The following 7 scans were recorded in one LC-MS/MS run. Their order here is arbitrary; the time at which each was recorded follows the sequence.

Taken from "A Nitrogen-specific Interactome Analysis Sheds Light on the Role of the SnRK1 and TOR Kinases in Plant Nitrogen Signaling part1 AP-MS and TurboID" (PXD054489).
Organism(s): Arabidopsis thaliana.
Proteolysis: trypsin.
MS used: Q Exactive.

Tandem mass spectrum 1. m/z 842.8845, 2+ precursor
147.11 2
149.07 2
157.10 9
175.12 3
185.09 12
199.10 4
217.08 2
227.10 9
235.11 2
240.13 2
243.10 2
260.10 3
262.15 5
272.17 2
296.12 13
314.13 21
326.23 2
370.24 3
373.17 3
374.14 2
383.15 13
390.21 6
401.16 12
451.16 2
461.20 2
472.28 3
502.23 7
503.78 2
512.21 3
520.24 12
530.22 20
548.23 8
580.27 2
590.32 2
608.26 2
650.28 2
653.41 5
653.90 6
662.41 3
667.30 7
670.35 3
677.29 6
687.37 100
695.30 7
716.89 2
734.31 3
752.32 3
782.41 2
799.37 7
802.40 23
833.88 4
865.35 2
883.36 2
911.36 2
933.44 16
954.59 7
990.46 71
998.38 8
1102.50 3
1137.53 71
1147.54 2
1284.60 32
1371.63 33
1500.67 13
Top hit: SPESFFGMDPSLQSR
Match confidence: 99%
Lower-ranked matches: none
Fragment assignments: y1 (175.12), y2 (262.15), y3 (390.21), y5 (590.32), y6 (687.37), y7 (802.40), y8 (933.44), y9 (990.46), y10 (1137.53), y11 (1284.60), y12 (1371.63), y13 (1500.67), y14^2+ (799.37), b2 (185.09), b3 (314.13), b4 (401.16), b5 (548.23), b6 (695.30), b7 (752.32), b8 (883.36), b9 (998.38), y6-17 (670.35), b3-18 (296.12), b4-18 (383.15), b5-18 (530.22), b6-18 (677.29), b7-18 (734.31), b8-18 (865.35), a2 (157.10), a4 (373.17), a5 (520.24), a6 (667.30), prec-18^2+ (833.88), internal ES (217.08), internal PE (227.10), internal SF (235.11), internal FGMD (451.16), internal PESF (461.20), internal PESFF (608.26)
Eluted at 41.8 min

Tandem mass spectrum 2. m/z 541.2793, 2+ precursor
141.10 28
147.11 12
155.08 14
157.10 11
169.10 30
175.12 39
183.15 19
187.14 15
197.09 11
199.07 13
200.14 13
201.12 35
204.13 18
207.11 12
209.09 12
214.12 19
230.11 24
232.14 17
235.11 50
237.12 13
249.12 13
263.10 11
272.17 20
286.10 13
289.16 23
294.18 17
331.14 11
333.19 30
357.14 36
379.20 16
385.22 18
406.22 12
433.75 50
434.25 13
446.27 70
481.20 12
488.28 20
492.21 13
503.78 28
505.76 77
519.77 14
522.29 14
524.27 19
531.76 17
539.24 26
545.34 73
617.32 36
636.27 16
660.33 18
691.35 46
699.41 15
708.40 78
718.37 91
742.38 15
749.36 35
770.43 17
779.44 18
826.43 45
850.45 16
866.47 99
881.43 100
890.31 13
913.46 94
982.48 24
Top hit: VTYTEAIER
Match confidence: 99%
Lower-ranked matches: none
Fragment assignments: y1 (175.12), y4 (488.28), y5 (617.32), y6 (718.37), y7 (881.43), y8 (982.48), b2 (201.12)
Eluted at 26.2 min

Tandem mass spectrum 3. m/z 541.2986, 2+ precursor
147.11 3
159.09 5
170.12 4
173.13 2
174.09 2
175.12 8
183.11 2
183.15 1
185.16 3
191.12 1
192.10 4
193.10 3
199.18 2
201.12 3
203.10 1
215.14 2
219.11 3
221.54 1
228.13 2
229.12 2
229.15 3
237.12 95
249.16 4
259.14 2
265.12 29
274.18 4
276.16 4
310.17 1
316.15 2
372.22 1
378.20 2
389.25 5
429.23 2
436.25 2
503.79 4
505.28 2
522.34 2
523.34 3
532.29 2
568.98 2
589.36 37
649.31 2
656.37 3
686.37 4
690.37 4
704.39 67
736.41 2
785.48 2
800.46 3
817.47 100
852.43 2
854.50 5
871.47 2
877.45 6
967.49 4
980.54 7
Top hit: TYIDSLITR
Match confidence: 99%
Lower-ranked matches: none
Fragment assignments: y1 (175.12), y2 (276.16), y3 (389.25), y5 (589.36), y6 (704.39), y7 (817.47), y8 (980.54), b2 (265.12), b3 (378.20), y2-17 (259.14), y3-17 (372.22), y6-18 (686.37), a2 (237.12), prec-18^2+ (532.29), internal SL-28 (173.13), internal SL-18 (183.11), internal SL (201.12), internal IT (215.14), internal ID (229.12), internal IDS (316.15), internal IDSL (429.23)
Eluted at 37.6 min

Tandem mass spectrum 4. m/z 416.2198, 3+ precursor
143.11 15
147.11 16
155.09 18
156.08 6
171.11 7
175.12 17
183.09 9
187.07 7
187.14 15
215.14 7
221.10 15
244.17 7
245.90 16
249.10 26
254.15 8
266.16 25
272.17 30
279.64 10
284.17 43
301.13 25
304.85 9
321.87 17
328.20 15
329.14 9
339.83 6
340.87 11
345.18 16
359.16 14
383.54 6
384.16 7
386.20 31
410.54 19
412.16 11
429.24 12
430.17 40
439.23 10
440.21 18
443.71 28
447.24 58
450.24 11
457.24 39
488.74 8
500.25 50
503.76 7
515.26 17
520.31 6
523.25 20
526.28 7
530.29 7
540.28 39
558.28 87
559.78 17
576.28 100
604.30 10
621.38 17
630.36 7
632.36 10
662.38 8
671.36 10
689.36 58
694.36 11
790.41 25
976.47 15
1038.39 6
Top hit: KAAGETLEYHK
Match confidence: 99%
Lower-ranked matches: none
Fragment assignments: y1 (147.11), y2 (284.17), y3 (447.24), y4 (576.28), y5 (689.36), y5^2+ (345.18), y6 (790.41), y8 (976.47), y8^2+ (488.74), y10^2+ (559.78), b4 (328.20), b5 (457.24), y2-18 (266.16), y4-18^2+ (279.64), b3-17 (254.15), b5-18 (439.23), b5-17 (440.21), b6-18 (540.28), a5 (429.24), prec-17^3+ (410.54), internal GE (187.07), internal TL-28 (187.14), internal TL (215.14), internal YH (301.13), internal AAGE (329.14), internal EYH-18 (412.16), internal EYH (430.17)
Eluted at 15.4 min

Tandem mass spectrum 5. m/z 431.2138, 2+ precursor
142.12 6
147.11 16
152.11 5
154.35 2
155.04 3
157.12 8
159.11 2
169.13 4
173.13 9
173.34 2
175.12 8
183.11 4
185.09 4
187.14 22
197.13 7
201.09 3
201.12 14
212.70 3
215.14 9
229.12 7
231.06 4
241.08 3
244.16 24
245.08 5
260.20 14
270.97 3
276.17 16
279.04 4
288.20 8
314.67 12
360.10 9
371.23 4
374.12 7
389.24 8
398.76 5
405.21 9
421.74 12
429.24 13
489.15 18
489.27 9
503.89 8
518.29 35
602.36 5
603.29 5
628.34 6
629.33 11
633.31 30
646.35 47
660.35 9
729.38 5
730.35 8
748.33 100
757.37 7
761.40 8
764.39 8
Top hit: IDDEELK
Match confidence: 99%
Lower-ranked matches: none
Fragment assignments: y1 (147.11), y2 (260.20), y3 (389.24), y4 (518.29), y5 (633.31), y6 (748.33), b2 (229.12), y3-18 (371.23), a2 (201.12), internal DDE (360.10), internal DEE (374.12), internal DDEE (489.15)
Eluted at 17.4 min

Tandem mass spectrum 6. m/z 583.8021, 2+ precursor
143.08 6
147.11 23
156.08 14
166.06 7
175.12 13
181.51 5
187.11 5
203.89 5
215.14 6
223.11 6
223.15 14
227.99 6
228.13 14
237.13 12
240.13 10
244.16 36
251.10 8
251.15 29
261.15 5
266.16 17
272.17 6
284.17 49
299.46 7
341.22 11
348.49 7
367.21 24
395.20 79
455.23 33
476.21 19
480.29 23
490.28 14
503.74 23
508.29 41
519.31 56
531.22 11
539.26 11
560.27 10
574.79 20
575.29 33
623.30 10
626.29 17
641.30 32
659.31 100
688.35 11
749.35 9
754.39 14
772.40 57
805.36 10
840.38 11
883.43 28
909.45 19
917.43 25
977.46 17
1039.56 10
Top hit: ASVHLPYDHK
Match confidence: 99%
Lower-ranked matches: none
Fragment assignments: y1 (147.11), y2 (284.17), y5 (659.31), y6 (772.40), y7 (909.45), y7^2+ (455.23), b4 (395.20), b5 (508.29), b8 (883.43), y2-18 (266.16), y5-18 (641.30), y6-18 (754.39), b3-18 (240.13), b5-18 (490.28), a4 (367.21), a5 (480.29), prec-18^2+ (574.79), prec-17^2+ (575.29), internal SV (187.11), internal HL-28 (223.15), internal VH (237.13), internal HL (251.15)
Eluted at 22.1 min

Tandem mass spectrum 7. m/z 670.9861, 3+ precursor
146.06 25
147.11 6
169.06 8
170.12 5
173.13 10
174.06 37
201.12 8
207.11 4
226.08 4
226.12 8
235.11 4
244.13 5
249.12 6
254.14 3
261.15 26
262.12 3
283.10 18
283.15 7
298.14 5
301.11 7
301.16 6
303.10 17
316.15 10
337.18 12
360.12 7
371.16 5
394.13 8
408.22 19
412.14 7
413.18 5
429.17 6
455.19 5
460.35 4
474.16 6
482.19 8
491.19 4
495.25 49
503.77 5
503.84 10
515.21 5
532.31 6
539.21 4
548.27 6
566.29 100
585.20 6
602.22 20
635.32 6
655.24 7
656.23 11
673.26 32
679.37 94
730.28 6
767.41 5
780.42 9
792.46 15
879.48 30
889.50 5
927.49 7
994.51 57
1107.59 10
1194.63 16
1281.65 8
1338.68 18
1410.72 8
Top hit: (ac)-MEGNQAGSSLDSLIASFNK
Match confidence: 99%
Lower-ranked matches: none
Fragment assignments: y1 (147.11), y2 (261.15), y3 (408.22), y4 (495.25), y5 (566.29), y6 (679.37), y7 (792.46), y8 (879.48), y9 (994.51), y10 (1107.59), y11 (1194.63), y12 (1281.65), y13 (1338.68), b1 (174.06), b2 (303.10), b3 (360.12), b4 (474.16), b5 (602.22), b6 (673.26), b7 (730.28), y2-17 (244.13), y5-18 (548.27), b5-17 (585.20), b6-18 (655.24), b6-17 (656.23), a1 (146.06), internal SL-28 (173.13), internal SL (201.12), internal SF-28 (207.11), internal SF (235.11), internal FN (262.12), internal EGN-18 (283.10), internal SLD-18 (298.14), internal EGN (301.11), internal SLD (316.15), internal GNQA (371.16), internal EGNQ (429.17)
Eluted at 46.6 min